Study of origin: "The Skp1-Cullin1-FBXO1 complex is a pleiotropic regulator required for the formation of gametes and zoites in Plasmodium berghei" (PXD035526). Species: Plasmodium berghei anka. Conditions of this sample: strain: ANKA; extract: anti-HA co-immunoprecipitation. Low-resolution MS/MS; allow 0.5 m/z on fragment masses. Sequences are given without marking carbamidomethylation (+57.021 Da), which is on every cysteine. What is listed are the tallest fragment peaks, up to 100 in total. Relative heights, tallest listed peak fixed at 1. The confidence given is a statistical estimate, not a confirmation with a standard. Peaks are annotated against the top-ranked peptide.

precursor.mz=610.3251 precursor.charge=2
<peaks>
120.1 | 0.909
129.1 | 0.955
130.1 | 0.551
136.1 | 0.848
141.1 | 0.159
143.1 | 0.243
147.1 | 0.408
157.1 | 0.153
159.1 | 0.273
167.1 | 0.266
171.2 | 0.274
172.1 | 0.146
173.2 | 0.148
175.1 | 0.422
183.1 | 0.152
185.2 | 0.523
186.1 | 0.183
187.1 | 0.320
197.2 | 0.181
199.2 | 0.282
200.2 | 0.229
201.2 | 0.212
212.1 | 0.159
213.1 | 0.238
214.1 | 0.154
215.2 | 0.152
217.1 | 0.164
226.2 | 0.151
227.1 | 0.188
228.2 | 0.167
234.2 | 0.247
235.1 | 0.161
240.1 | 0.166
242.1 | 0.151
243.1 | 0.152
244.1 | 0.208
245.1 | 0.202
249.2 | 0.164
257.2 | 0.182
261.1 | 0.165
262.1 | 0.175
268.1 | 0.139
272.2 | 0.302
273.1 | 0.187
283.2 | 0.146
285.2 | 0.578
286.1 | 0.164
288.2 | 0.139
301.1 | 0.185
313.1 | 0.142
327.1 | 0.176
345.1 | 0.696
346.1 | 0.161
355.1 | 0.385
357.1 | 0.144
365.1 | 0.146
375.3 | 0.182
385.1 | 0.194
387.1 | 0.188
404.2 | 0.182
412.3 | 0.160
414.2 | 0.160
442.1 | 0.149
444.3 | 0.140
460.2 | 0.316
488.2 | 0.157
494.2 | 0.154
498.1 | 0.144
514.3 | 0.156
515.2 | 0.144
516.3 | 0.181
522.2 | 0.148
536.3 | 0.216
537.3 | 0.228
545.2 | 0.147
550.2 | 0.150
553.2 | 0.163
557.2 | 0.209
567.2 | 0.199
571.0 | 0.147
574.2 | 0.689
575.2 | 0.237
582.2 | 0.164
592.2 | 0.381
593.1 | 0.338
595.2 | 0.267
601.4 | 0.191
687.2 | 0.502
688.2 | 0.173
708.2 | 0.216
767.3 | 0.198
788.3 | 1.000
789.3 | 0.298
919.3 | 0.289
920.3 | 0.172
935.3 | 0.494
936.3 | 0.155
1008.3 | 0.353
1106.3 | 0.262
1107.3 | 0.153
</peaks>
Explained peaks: 175.1 = y1; 288.2 = y2; 345.1 = y3; 460.2 = y4; 574.2 = y5; 687.2 = y6; 788.3 = y7; 935.3 = y8; 1106.3 = y10; 171.2 = b2; 285.2 = b3; 157.1 = y1-H2O; 327.1 = y3-H2O; 442.1 = y4-H2O; 268.1 = b3-NH3; 414.2 = b4-H2O; 143.1 = a2; 257.2 = a3; 404.2 = a4; 601.4 = precursor-H2O++; 120.1 = imm. F; 575.2 = y5 M+1; 688.2 = y6 M+1; 789.3 = y7 M+1; 936.3 = y8 M+1; 1107.3 = y10 M+1
Interpretation: LGNFTINN(deam)GIR (high)
PTMs: deamidation on N8
Chemical formula: C53H86N16O17
Precursor error: -0.0 ppm
Observed mass: 1218.636 Da
Residues the ladder does not order: none